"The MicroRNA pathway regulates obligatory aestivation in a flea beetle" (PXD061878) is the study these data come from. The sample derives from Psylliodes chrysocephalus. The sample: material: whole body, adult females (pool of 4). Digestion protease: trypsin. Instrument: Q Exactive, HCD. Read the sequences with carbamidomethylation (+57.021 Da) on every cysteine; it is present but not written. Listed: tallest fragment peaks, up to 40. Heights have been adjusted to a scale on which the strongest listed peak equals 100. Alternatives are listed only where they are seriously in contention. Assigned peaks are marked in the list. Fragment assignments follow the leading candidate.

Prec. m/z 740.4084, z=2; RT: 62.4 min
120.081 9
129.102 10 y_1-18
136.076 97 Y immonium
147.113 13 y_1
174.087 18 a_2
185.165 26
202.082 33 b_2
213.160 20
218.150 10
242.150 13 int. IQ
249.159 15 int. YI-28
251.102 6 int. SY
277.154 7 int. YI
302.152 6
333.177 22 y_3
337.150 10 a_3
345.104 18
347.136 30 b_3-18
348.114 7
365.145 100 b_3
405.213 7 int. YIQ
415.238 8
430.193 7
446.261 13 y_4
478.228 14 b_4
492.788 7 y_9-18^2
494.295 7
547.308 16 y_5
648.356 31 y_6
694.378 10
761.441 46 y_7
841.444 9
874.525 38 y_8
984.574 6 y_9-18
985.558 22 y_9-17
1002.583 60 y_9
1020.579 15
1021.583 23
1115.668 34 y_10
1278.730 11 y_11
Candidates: {"NSYIQILTTIGEK": "99%"}
Precursor error: +2.8 ppm
Bond coverage: 10 of 12
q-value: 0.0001
Protein: Protein disulfide-isomerase A6 homolog (PSYICH_LOCUS4479, A0A9P0CPK9)
Taxon: Psylliodes chrysocephalus
Observed mass: 1478.802 Da
Order not fixed by the main ion series: N1-S2, G11-E12